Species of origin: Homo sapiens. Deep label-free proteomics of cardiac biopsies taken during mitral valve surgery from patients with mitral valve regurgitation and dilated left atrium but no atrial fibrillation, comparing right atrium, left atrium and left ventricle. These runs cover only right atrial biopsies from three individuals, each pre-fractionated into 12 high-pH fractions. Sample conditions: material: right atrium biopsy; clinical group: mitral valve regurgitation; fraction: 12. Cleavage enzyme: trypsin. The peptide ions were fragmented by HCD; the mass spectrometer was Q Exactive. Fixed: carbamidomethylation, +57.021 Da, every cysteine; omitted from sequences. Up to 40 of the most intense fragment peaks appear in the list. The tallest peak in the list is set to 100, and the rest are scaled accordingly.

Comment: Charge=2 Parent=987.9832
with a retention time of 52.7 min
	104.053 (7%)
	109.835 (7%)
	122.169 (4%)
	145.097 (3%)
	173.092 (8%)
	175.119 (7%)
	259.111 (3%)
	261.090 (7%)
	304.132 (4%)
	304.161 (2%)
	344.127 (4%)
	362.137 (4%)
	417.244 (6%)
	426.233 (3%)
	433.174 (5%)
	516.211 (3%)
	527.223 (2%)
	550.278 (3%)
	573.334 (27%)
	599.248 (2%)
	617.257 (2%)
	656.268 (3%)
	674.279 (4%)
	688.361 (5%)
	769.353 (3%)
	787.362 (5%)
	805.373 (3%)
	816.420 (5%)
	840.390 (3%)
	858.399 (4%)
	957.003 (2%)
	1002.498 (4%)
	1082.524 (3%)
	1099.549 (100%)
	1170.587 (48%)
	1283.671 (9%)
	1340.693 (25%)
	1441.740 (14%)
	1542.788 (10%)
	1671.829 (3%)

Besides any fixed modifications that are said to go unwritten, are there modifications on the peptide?
No, none.

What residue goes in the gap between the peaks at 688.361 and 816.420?
Observed difference: 128.059. Matching residue: glutamine (Q). Residue mass: 128.059.

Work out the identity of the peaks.
y1 +R (175.119) | y2 +E (304.161) | y3 +L (417.244) | y5 +GV (573.334) | y6 +D (688.361) | y7 +Q (816.420) | y8 +W (1002.498) | y9 +P (1099.549) | y9++ (550.278) | y10 +A (1170.587) | y11 +L (1283.671) | y12 +G (1340.693) | y13 +T (1441.740) | y14 +T (1542.788) | b2 +TA (173.092) | b3 +M (304.132) | b4 +E (433.174) | b8 (805.373) | y9-NH3 (1082.524) | b5-H2O (516.211) | b6-H2O (617.257) | b7-H2O (674.279) | b8-H2O (787.362) | b9-H2O (858.399) | a2 (145.097) | internal-ME (261.090) | internal-MET-H2O (344.127) | internal-MET (362.137) | internal-PWQD (527.223) | immonium M (104.053)

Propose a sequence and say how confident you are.
TAMETTGLAPWQDGVLER
Reliability: firm, 99%

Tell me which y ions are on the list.
y1, y2, y3, y5, y6, y7, y8, y9, y10, y11, y12, y13 and y14.

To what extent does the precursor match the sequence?
Using the theoretical m/z of 987.9831, one obtains an error of +0.1 ppm.

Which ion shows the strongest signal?
The peak at m/z 1099.549 belongs to y9, i.e. the last 9 residues (PWQDGVLER), charge 1+.

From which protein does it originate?
F-box only protein 40 (FBXO40, Q9UH90), residues 280 to 297.